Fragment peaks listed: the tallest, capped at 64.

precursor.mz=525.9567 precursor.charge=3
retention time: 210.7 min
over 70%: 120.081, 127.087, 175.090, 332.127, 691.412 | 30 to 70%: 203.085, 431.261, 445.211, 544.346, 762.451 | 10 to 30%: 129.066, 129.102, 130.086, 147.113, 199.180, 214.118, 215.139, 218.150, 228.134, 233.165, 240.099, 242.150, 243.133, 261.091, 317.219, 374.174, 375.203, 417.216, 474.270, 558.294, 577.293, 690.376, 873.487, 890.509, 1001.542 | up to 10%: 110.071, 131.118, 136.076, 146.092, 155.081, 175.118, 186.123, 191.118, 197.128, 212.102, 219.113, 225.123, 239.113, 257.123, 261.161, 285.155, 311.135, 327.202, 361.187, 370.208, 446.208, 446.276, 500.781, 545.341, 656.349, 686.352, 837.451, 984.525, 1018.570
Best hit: AMEIIQQAFINVAK (prob. 99%)
Modifications: none
Formula: C71H118N18O20S
Theoretical neutral mass: 1574.8490 Da
Intensity explained: 76%
Bond coverage: 12 of 13
Protein: Interferon-induced GTP-binding protein Mx2 (MX2, P20592)
Residues: 523-536
Neutral mass: 1574.848 Da
Fragment ions: 120.081 is imm(F), 175.090 is a2, 332.127 is b3, 691.412 is y6, 445.211 is b4, 203.085 is b2, 762.451 is y7, 431.261 is y4, 544.346 is y5, 218.150 is y2, 375.203 is internal FIN, 215.139 is internal EI-CO, 558.294 is b5, 243.133 is internal EI, 214.118 is internal NV, 890.509 is y8, 147.113 is y1, 242.150 is internal IQ, 233.165 is internal FI-CO, 317.219 is y3, 417.216 is a4, 129.102 is y1-H2O, 1001.542 is y9-NH3, 873.487 is y8-NH3, 228.134 is internal IN, 261.091 is internal ME, 374.174 is internal MEI, 130.086 is y1-NH3, 474.270 is internal FINV, 261.161 is internal FI, 186.123 is internal NV-CO, 257.123 is internal QQ, 327.202 is internal INV, 285.155 is internal NVA, 219.113 is internal AF, 1018.570 is y9, 225.123 is internal EI-H2O, 191.118 is internal AF-CO, 686.352 is b6, 370.208 is internal IQQ

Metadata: Species sampled: Homo sapiens. Experimental condition: material: high-grade serous ovarian tumour tissue; clinical group: high-grade serous ovarian cancer. Proteolysis: trypsin. Fragmented by HCD.